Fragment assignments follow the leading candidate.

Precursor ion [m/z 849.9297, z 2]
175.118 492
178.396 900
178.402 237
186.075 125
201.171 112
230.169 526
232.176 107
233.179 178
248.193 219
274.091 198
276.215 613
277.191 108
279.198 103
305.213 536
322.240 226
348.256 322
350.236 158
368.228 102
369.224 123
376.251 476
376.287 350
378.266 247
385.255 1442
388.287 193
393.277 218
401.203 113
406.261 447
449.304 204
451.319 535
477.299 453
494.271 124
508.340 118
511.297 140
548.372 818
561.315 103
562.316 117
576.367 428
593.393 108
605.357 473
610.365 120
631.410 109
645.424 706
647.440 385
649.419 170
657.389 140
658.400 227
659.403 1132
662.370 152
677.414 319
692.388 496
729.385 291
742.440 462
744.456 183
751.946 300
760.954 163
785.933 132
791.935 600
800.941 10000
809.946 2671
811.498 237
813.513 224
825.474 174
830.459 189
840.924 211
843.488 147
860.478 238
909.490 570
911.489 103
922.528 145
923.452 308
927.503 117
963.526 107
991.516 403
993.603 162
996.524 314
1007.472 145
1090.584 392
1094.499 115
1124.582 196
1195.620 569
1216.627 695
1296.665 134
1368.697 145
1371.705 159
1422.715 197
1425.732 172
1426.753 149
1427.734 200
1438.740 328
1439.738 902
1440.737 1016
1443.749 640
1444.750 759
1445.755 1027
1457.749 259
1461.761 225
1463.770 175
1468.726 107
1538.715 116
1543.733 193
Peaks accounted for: y1 = 175.118, cleaved tag = 305.213, y3-17 = 368.228, a1 = 378.266, y3 = 385.255, b1 = 406.261, a2 = 449.304, b2 = 477.299, y5-98 = 511.297, b3 = 605.357, y6-98 = 610.365, b4 = 692.388, p-98^2 = 800.941, p-18^2 = 840.924, b6 = 860.478, y9-98 = 909.490, a7 = 963.526, b7 = 991.516, y10-98 = 996.524, y9 = 1007.472, b8 = 1090.584, y10 = 1094.499, y11-98 = 1124.582, y12-98 = 1195.620, b10-98 = 1216.627, b12-98 = 1426.753
Rank 1: (tmtpro)-TAQSPAMVGS(ph)PIR
Est. probability: 0.99
Modifications: a TMTpro tag on the N-terminus and phosphorylation on S10
Elemental formula: C63[13C]7H121N18[15N]2O24PS
Error: -2.8 ppm
Bonds covered: 9 of 12
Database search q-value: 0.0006
Observed mass: 1697.845 Da

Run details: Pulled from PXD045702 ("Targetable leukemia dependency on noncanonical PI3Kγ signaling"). organism=Homo sapiens. Experimental condition: extract: phosphopeptide enrichment (Fe-NTA). Cleaved with trypsin. Data were collected with HCD fragmentation on Orbitrap Fusion Lumos.